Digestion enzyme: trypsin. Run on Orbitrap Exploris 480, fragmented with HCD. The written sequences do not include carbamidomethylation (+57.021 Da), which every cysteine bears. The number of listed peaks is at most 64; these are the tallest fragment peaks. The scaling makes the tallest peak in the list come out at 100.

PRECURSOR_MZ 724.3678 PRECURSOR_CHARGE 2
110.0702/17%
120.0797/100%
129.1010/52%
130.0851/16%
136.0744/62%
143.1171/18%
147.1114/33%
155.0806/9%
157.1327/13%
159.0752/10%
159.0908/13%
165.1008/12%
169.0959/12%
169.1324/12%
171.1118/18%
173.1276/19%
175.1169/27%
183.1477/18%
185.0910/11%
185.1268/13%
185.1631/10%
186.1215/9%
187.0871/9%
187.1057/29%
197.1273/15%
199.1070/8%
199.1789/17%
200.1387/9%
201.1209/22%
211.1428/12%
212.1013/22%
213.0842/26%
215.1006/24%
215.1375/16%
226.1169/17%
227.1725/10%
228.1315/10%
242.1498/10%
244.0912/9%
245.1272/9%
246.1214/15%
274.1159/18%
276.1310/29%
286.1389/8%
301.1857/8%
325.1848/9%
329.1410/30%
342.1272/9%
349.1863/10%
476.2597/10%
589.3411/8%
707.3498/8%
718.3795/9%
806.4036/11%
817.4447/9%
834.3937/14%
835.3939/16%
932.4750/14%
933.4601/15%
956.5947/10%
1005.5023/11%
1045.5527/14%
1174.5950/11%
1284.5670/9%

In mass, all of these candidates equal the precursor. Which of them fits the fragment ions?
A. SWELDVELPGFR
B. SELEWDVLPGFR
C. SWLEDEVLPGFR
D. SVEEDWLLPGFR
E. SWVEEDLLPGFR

A. Matching b and y ions: 9 for A, 3 for B, 7 for C, 4 for D and 6 for E.

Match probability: 99%
Peak identities: 120.0797 F immonium, 159.0908 W immonium, 175.1169 y1, 246.1214 a2, 274.1159 b2, 476.2597 y4, 589.3411 y5, 718.3795 y6, 817.4447 y7, 932.4750 y8, 1045.5527 y9, 1174.5950 y10